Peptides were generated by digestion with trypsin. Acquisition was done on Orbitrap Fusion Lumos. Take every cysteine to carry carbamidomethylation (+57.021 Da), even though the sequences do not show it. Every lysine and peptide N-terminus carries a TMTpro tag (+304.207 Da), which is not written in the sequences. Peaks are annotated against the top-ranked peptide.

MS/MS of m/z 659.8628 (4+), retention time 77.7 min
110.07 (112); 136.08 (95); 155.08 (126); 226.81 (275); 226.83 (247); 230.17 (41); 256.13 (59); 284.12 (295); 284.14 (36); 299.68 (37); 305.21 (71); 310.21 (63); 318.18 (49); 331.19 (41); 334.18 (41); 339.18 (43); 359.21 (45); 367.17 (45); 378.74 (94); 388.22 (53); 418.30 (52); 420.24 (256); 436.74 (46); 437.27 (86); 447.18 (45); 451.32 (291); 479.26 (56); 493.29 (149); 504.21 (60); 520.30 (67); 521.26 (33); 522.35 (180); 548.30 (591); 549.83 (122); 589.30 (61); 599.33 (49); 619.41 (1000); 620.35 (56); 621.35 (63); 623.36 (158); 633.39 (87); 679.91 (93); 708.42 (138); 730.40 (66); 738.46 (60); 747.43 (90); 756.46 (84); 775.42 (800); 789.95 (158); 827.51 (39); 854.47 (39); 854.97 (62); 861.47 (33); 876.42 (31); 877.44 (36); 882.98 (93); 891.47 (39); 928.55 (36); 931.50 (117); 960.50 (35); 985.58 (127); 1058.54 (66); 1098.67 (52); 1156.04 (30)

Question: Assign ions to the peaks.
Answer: y1 = 451.32, y2 = 522.35, y3 = 619.41, y3++ = 310.21, y4 = 756.46, y4++ = 378.74, y5 = 827.51, y6 = 928.55, y7 = 985.58, y7++ = 493.29, y8 = 1098.67, y8++ = 549.83, y9++ = 623.36, y10++ = 679.91, y11++ = 708.42, y12++ = 789.95, y13++ = 854.47, y14++ = 882.98, y15++ = 931.50, b1 = 420.24, b2 = 548.30, b4 = 775.42, b7 = 1058.54, y4-H2O = 738.46, a2 = 520.30, a3 = 633.39, a4 = 747.43, int. PG = 155.08, int. PGE = 284.12, int. GLF = 318.18, int. YGL = 334.18, int. GTAH = 367.17, int. PGEYG = 504.21, Imm-H = 110.07, Imm-Y = 136.08, whole tag = 305.21, y13++ M+1 = 854.97

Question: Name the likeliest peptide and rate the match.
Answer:
- DQLNPGEYGLFLGTAHPAK, high, 99%

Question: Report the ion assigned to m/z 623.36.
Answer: It is y9++ at m/z 623.36: the last 9 residues (FLGTAHPAK), charge 2+.

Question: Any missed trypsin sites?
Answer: Zero missed sites.

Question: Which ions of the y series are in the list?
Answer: y1, y2, y3, y4, y5, y6, y7, y8, y9, y10, y11, y12, y13, y14 and y15.